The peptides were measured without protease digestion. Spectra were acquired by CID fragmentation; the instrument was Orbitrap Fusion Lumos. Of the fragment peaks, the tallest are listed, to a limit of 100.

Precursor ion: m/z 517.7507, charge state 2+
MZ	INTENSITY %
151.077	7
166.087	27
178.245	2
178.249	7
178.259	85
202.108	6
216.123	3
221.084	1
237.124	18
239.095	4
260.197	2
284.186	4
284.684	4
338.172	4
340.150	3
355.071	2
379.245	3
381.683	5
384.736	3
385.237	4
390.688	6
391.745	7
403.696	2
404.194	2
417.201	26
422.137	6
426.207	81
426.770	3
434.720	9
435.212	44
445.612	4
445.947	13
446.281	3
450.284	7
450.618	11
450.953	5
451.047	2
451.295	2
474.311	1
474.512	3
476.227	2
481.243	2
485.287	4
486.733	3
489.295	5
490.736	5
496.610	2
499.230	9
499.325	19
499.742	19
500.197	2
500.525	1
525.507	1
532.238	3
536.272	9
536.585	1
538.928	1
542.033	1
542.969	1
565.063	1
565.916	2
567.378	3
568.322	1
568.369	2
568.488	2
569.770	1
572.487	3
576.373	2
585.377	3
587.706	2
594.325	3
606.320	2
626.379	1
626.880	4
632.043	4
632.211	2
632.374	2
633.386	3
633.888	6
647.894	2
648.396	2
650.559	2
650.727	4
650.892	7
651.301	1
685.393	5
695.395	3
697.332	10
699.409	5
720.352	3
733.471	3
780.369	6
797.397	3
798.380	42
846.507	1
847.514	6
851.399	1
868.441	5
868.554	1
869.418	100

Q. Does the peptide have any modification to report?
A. No, none to report.

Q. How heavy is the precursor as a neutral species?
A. First m/z − 1.00728, then × 2: 1033.487 Da.

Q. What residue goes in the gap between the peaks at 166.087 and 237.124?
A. The spacing comes out at 71.037. That corresponds to alanine (A), residue mass 71.037.

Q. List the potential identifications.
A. VHFDPTTAF 90%; else VFHDPTTAF 5%
The peaks leave doubt about the order of one residue pair.

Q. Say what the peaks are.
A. b8 (869.418); b8-H2O++ (426.207); b8++ (435.212); b7 (798.380); y1 (166.087); y2 (237.124); b6 (697.332); b4 (499.230); y5 (536.272); b7-H2O++ (390.688); b7-H2O (780.369); y3 (338.172); b8-H2O (851.399); y6 (651.301)

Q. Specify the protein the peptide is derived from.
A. Agrin (AGRN, O00468), residues 1206 to 1214.

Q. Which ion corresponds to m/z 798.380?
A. m/z 798.380 is assigned as b7, that is, the first 7 residues (VHFDPTT), charge 1+.

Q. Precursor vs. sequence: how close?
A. We calculate m/z 517.7507, so the error is 0.0 ppm.

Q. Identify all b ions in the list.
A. b4, b6, b7 and b8.